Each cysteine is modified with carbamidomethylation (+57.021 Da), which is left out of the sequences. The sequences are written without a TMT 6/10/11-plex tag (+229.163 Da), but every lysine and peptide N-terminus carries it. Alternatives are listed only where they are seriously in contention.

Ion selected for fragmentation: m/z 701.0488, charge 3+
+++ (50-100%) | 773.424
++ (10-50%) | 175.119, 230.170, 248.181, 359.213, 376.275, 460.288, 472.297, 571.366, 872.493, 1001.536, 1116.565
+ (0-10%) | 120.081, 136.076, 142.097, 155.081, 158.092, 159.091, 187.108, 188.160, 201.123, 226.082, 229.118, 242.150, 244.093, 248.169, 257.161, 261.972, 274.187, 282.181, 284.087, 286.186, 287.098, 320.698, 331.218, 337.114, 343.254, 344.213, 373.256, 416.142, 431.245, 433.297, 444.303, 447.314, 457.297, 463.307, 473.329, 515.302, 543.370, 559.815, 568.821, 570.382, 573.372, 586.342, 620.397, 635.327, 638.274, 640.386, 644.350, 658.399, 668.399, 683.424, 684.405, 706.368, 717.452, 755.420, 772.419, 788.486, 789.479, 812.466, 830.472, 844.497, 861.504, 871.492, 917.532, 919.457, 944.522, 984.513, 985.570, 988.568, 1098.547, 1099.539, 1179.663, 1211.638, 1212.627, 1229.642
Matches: {"EIVSDVIDGNEQLSVVR": "99%"}
Molecular formula: C87[13C]4H154N23[15N]O32
Mass error: -0.9 ppm
Matched intensity: 74%
Bonds covered: 15 of 16
Precursor neutral mass: 2100.125 Da
Residues whose order the peaks leave open: E11-Q12
Fragment matches: y_1-NH3 158.092, y_1 175.119, int. VS 187.108, int. LS 201.123, int. NE-H2O 226.082, int. ID 229.118, whole tag 230.170, int. QL 242.150, int. NE 244.093, y_2-NH3 257.161, y_2 274.187, int. DGN 287.098, a_1 331.218, b_1 359.213, y_3 373.256, int. DGNE 416.142, a_2 444.303, y_4 460.288, b_2 472.297, a_3 543.370, b_3 571.366, y_5 573.372, b_4-H2O 640.386, b_4 658.399, y_6-H2O 683.424, y_6-NH3 684.405, b_5-H2O 755.420, b_5 773.424, y_7-H2O 812.466, y_7 830.472, a_6 844.497, b_6 872.493, y_8 944.522, y_9-NH3 984.513, b_7 985.570, y_9 1001.536, y_10-H2O 1098.547, y_10-NH3 1099.539, y_10 1116.565, y_11-H2O 1211.638, y_11-NH3 1212.627, y_11 1229.642

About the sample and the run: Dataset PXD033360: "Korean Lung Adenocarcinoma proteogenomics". Organism: Homo sapiens. The protease used was trypsin. Fragmentation: HCD; instrument: Q Exactive.